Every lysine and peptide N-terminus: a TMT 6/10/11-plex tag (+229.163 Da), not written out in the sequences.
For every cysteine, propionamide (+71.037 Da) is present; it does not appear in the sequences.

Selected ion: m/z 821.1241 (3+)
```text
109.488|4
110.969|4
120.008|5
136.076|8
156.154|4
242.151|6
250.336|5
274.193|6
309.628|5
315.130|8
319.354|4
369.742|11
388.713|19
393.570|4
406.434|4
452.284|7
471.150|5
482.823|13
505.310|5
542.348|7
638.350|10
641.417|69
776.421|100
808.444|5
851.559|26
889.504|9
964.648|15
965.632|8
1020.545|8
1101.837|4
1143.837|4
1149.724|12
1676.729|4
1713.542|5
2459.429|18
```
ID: AIGAVPLIQGEYMIPCEK
ID confidence: 99%
Modified residues: only the fixed ones; Chemical formula: C106[13C]8H187N23[15N]2O30S2; Explained intensity: 69%
Explained peaks: immonium Y (136.076), int. IQ (242.151), int. QGE (315.130), y4²⁺ (388.713), b4 (542.348), int. PLIQGE (638.350), b5 (641.417), y4 (776.421), b7 (851.559), y5 (889.504), b8 (964.648), y6 (1020.545), b10 (1149.724)

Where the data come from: Source organism: Mus musculus. Sample conditions: material: brain myelin; mixed conditions: wild type and FA2H knockout at 6, 13 and 17 months. The digest was prepared with trypsin. Acquired on LTQ Orbitrap Velos. Processing: isotope clusters collapsed and converted to charge 1; other peaks left as measured.